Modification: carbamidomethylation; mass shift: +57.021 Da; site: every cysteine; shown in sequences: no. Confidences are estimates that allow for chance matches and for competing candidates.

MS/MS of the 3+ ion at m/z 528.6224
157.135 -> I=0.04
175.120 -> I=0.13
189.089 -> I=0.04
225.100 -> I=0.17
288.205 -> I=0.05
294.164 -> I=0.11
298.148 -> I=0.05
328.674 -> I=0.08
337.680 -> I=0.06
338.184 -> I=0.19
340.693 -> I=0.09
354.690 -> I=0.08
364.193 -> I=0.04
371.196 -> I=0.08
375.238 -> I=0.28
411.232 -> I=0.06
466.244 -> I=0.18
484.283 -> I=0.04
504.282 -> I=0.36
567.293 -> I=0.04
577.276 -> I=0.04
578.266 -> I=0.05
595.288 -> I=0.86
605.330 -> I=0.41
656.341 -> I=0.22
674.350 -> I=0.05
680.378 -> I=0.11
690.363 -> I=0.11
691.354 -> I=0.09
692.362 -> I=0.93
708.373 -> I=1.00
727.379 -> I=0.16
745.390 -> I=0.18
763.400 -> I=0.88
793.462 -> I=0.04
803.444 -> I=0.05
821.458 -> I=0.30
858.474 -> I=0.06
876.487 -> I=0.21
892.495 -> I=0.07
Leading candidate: SHLQELLASTESIR
Assignment confidence: firm
Modified residues: none
Formula: C67H114N20O24
Calculated mass: 1582.8315 Da
Precursor error: +8.8 ppm
Share of listed intensity explained: 91%
Residues whose order the peaks leave open: S1-H2
Fragment matches: b(6) 708.373; y(6) 692.362; y(7) 763.400; b(5) 595.288; y(5) 605.330; y(4) 504.282; b(7) 821.458; y(3) 375.238; y(8) 876.487; b(3) 338.184; b(4) 466.244; y(7)-H2O 745.390; b(2) 225.100; y(1) 175.120; y(12)(2+) 680.378; b(6)-H2O 690.363; y(5)-H2O(2+) 294.164; b(6)(2+) 354.690; internal LQE 371.196; b(8) 892.495; y(8)-H2O 858.474; y(6)-H2O(2+) 337.680; b(7)(2+) 411.232; y(2) 288.205; y(6)-H2O 674.350; b(5)(2+) 298.148; b(5)-NH3 578.266; b(7)-H2O 803.444; a(5) 567.293; internal ST 189.089; internal LQEL 484.283; a(7) 793.462; b(5)-H2O 577.276

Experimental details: Biological source: Homo sapiens. The data were collected using HCD fragmentation.